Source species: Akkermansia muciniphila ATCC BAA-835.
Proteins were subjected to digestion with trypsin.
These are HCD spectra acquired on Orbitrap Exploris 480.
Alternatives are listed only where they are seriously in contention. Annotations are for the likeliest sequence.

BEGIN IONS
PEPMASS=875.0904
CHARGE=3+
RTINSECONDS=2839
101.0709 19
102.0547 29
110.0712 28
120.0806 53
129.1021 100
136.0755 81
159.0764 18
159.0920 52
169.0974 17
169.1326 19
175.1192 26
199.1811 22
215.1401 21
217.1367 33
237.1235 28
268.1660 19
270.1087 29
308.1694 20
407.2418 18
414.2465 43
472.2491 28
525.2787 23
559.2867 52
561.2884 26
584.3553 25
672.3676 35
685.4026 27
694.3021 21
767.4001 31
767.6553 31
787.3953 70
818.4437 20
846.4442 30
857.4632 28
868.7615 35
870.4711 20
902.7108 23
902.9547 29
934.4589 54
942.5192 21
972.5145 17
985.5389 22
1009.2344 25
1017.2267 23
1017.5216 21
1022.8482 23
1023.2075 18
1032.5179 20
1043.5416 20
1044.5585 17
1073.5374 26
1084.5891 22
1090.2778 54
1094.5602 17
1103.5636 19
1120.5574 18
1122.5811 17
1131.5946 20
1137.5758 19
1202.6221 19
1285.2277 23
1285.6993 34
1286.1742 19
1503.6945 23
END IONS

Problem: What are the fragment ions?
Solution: 175.1192: y1 | 472.2491: y4 | 559.2867: y5 | 672.3676: y6 | 787.3953: y7 | 934.4589: y8 | 1120.5574: y9 | 1073.5374: y19^2+ | 1137.5758: y20^2+ | 1032.5179: b9 | 1131.5946: b10 | 1202.6221: b11 | 1503.6945: b14 | 159.0764: a2 | 101.0709: imm Q | 102.0547: imm E | 120.0806: imm F | 136.0755: imm Y | 159.0920: imm W

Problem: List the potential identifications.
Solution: ADYQDLIRGVAGEDWFDISPEAR
ID confidence: 0.99